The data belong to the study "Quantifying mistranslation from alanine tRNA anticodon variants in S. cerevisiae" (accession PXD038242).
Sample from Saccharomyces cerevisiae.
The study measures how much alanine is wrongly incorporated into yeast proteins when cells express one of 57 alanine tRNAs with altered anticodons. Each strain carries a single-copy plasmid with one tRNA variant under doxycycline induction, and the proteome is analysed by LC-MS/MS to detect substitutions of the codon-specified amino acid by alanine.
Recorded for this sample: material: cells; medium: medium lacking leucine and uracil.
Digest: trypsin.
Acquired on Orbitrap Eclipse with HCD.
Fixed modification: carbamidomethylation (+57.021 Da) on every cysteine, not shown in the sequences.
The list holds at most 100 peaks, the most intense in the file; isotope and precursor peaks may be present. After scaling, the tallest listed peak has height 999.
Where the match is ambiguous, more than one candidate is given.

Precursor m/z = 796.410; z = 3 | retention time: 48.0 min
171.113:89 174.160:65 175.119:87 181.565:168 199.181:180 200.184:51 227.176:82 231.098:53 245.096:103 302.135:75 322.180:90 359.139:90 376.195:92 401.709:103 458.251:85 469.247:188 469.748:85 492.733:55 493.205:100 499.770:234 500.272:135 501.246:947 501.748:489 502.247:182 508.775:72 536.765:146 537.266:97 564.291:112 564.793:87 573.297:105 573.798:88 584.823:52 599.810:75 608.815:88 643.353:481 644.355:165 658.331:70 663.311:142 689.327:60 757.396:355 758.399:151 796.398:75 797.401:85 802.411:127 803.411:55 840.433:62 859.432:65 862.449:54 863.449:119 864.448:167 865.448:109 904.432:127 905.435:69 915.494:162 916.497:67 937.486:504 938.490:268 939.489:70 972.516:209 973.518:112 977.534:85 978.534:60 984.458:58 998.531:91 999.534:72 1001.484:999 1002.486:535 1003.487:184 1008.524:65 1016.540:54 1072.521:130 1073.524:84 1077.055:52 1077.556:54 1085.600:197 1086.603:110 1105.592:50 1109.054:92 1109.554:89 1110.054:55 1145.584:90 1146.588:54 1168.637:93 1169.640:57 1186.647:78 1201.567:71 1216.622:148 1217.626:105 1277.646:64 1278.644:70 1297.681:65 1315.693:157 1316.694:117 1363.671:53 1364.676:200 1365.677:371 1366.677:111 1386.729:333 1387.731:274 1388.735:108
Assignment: VAPEEHPVLLTEAPM[Oxidation]NPK[Acetyl]SNR
Reliability: high
Monoisotopic mass: 2386.1951 Da
Matched intensity: 71%
Bond coverage: 13 of 20
Organism: Saccharomyces cerevisiae
Order not fixed by the main ion series: V1-A2, P3-H6, P7-V8, P17-K18, S19-N20
Peak assignments:
171.113  b2
175.119  y1
199.181  internal LL-CO
200.184  internal LL-CO M+1
227.176  internal LL
231.098  internal TE
245.096  internal PM[Oxidation]
302.135  internal TEA
322.180  y5^2+
359.139  internal PM[Oxidation]N
376.195  y3
469.247  y8-CH4SO^2+
469.748  y8-CH4SO^2+ M+1
492.733  y8-NH3^2+
493.205  internal PEEH
501.246  y8^2+
501.748  y8^2+ M+1
502.247  y8^2+ M+2
536.765  y9^2+
537.266  y9^2+ M+1
584.823  b11-H2O^2+
643.353  y5
644.355  y5 M+1
663.311  b6
689.327  internal PEEHPV
757.396  y6
758.399  y6 M+1
840.433  y7-CH4SO
859.432  b8
904.432  y7
905.435  y7 M+1
937.486  y8-CH4SO
938.490  y8-CH4SO M+1
939.489  y8-CH4SO M+2
972.516  b9
973.518  b9 M+1
984.458  y8-NH3
1001.484  y8
1002.486  y8 M+1
1003.487  y8 M+2
1008.524  y9-CH4SO
1072.521  y9
1073.524  y9 M+1
1077.055  y19-CH4SO^2+
1077.556  y19-CH4SO^2+ M+1
1085.600  b10
1086.603  b10 M+1
1109.054  y19^2+
1109.554  y19^2+ M+1
1110.054  y19^2+ M+2
1168.637  b11-H2O
1169.640  b11-H2O M+1
1186.647  b11
1201.567  y10
1297.681  b12-H2O
1315.693  b12
1316.694  b12 M+1
1386.729  b13
1387.731  b13 M+1
1388.735  b13 M+2